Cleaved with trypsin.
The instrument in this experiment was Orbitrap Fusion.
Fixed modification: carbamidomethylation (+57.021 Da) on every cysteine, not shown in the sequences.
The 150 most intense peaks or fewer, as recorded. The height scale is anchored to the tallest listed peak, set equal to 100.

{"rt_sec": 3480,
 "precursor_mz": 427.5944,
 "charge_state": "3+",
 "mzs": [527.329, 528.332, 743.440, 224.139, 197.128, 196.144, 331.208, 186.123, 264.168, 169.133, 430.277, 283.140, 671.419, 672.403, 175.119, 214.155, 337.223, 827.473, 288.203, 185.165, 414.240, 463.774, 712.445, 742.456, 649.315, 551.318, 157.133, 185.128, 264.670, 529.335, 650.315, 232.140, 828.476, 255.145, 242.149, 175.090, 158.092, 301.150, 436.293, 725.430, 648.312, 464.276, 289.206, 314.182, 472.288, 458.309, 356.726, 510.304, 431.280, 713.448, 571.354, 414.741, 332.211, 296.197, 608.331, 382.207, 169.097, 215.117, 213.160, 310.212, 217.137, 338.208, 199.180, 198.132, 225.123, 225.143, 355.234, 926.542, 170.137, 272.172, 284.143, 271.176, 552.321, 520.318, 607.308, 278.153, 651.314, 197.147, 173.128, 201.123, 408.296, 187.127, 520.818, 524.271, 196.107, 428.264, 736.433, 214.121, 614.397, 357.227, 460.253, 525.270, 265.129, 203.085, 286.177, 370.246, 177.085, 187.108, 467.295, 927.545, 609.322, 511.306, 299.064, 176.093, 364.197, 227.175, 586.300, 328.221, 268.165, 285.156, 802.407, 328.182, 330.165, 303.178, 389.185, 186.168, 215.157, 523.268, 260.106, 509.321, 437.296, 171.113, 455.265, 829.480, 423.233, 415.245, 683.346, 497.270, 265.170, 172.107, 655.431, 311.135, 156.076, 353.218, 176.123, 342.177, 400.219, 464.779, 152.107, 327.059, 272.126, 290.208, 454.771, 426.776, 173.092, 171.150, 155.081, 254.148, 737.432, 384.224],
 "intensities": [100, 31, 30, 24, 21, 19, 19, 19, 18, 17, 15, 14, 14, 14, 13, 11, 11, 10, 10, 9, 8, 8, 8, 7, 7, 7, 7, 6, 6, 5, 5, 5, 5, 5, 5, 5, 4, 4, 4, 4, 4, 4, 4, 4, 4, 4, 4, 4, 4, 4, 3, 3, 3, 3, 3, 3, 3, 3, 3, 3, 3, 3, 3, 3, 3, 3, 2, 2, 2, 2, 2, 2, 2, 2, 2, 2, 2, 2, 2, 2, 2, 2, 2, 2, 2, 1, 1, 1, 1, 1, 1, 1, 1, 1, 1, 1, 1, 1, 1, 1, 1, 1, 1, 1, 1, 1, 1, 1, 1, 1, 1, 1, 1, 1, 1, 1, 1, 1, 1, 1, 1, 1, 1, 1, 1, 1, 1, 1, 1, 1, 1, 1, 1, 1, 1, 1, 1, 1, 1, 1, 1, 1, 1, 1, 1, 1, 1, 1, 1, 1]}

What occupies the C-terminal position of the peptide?
That is arginine (R).

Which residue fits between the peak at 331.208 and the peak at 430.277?
The residue mass of valine (V) is 99.068, which matches the gap of 99.069.

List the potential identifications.
QLIVDGKPVVGR, 99%

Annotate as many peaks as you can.
- y1, 175.119
- y2, 232.140
- y3, 331.208
- y4, 430.277
- y5, 527.329
- y5^2, 264.168
- y7, 712.445
- y7^2, 356.726
- y8, 827.473
- y8^2, 414.240
- y9, 926.542
- y9^2, 463.774
- y10^2, 520.318
- b2, 242.149
- b3, 355.234
- y1-17, 158.092
- y3-17, 314.182
- y5-17, 510.304
- y9-18^2, 454.771
- y9-17^2, 455.265
- b2-18, 224.139
- b2-17, 225.123
- b3-18, 337.223
- b3-17, 338.208
- b4-18, 436.293
- b5-18, 551.318
- b6-17, 609.322
- b7-18, 736.433
- a2, 214.155
- int(PV-28), 169.133
- int(IV-28), 185.165
- int(GK), 186.123
- int(PV), 197.128
- int(LI-28), 199.180
- int(IV), 213.160
- int(LI), 227.175
- int(VDG), 272.126
- int(PVV), 296.197
- int(DGK), 301.150
- int(PVVG), 353.218
- int(VDGK), 400.219
- int(PV-28)+i, 170.137
- y1+i, 176.123
- int(IV-28)+i, 186.168
- int(GK)+i, 187.127
- int(PV)+i, 198.132
- a2+i, 215.157
- b2-18+i, 225.143
- y5^2+i, 264.670
- y5^2+2i, 265.170
- y3+i, 332.211
- y7^2+i, 357.227
- y8^2+i, 414.741
- y8^2+2i, 415.245
- y4+i, 431.280
- b4-18+i, 437.296
- y9^2+i, 464.276
- y9^2+2i, 464.779
- y5-17+i, 511.306
- y10^2+i, 520.818
- y5+i, 528.332
- y5+2i, 529.335
- b5-18+i, 552.321
- y7+i, 713.448
- b7-18+i, 737.432
- y8+i, 828.476
- y8+2i, 829.480
- y9+i, 927.545